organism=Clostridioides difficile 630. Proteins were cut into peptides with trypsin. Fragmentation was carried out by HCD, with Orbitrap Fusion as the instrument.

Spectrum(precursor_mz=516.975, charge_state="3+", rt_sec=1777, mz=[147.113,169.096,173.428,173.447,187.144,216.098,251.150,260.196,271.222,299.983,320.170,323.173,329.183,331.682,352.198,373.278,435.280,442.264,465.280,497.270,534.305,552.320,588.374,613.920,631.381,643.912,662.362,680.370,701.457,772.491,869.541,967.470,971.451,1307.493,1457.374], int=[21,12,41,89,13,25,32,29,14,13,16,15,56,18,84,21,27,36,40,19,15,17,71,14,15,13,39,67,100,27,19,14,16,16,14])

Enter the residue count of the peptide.
Length: 14 residues.

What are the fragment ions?
147.113 y1
260.196 y2
373.278 y3
187.144 y3^2
588.374 y5
701.457 y6
772.491 y7
869.541 y8
435.280 y8^2
352.198 b3
465.280 b4
552.320 b5
680.370 b6
534.305 b5-H2O
662.362 b6-H2O
331.682 b6-H2O^2
169.096 internal-PA
216.098 internal-SQ
251.150 internal-LH
329.183 internal-ISQ
442.264 internal-LSQI
497.270 internal-PALSQ

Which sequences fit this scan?
TLHISQPALSQIIK
Posterior probability: 0.99

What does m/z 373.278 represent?
m/z 373.278 = y3; the last 3 residues (IIK), charge 1+.

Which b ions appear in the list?
b3, b4, b5 and b6.